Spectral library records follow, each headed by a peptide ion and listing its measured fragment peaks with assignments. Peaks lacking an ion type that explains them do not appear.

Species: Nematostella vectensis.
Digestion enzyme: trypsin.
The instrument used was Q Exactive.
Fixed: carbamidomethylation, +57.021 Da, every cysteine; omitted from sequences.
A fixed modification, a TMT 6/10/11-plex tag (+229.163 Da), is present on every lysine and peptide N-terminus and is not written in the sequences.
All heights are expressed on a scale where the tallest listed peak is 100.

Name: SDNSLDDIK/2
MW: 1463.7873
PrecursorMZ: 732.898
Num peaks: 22
230.169 99 intact tag
289.206 7 a1
317.200 13 b1
376.273 56 y1
432.227 56 b2
489.357 99 y2
518.274 4 a3
546.269 13 b3
604.383 44 y3
605.306 10 a4
633.301 16 b4
718.390 9 a5
746.383 12 b5
832.492 10 y5
861.409 53 b6
919.523 9 y6
958.425 6 b7-H2O
976.437 100 b7
1016.540 4 y7-NH3
1033.567 24 y7
1089.519 17 b8
1148.595 7 y8
ID confidence: 0.99

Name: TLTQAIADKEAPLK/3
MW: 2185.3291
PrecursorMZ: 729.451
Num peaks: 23
230.169 100 intact tag
303.221 9 a1
331.216 25 b1
376.274 40 y1
444.300 16 b2
545.348 13 b3
586.413 39 y3
657.447 27 y4
673.408 15 b4
744.443 21 b5
786.491 7 y5
857.527 13 b6
1043.589 23 b8
1143.745 63 y6
1258.774 8 y7
1329.807 15 y8
1400.844 6 b9
1442.893 5 y9
1501.892 7 a10
1529.886 21 b10
1600.924 16 b11
1743.031 8 y12
1856.119 9 y13
ID confidence: 0.99

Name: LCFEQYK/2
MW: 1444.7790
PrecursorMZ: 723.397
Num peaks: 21
133.043 4 immonium C(cam)
230.169 100 intact tag
315.258 20 a1
343.253 28 b1
376.275 23 y1
475.289 6 a2
503.283 18 b2
539.337 20 y2
622.357 7 a3
650.354 9 b3
667.395 17 y3
714.392 4 precursor-H2O++
751.399 7 a4
779.393 23 b4
796.435 14 y4
879.457 6 a5
907.452 21 b5
943.506 12 y5
1042.520 5 a6
1070.515 9 b6
1103.535 21 y6
ID confidence: 0.99